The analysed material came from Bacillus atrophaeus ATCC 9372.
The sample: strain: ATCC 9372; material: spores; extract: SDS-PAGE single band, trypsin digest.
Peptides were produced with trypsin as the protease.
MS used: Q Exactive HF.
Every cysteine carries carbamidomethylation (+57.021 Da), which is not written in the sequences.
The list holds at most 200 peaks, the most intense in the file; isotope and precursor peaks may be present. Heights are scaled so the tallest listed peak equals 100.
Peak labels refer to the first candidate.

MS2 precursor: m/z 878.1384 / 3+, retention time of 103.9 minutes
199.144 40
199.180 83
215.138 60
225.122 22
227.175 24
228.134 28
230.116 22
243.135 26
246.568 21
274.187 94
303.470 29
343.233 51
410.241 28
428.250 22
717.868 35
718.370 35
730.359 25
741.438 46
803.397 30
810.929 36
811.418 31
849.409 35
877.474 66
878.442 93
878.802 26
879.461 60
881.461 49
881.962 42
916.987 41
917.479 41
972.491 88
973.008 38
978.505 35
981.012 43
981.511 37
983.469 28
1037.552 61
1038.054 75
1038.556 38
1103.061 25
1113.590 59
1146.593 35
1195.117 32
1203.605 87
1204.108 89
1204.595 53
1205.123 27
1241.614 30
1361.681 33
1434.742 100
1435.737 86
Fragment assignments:
849.409,y7
1434.742,y12
717.868,y12²⁺
881.461,y16²⁺
916.987,y17²⁺
981.012,y18²⁺
1037.552,y19²⁺
1103.061,y20²⁺
1146.593,y21²⁺
1203.605,y22²⁺
227.175,b2
428.250,b4
972.491,y18-NH3²⁺
1195.117,y22-NH3²⁺
410.241,b4-H2O
1113.590,b21-H2O²⁺
199.180,a2
215.138,internal TL
228.134,internal IN
718.370,y12²⁺ M+1
881.962,y16²⁺ M+1
981.511,y18²⁺ M+1
1038.054,y19²⁺ M+1
1038.556,y19²⁺ M+2
1204.108,y22²⁺ M+1
1435.737,y12 M+1
Best match: IINSMLQAAAGKPVNFKEMAETLR (prob. 0.90)
PTMs: none; Theoretical neutral mass: 2631.3877 Da; Precursor mass error: +2.2 ppm; Share of listed intensity explained: 57%; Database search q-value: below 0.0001; Protein: Global transcriptional regulator CodY (codY, A0ABM5LW92)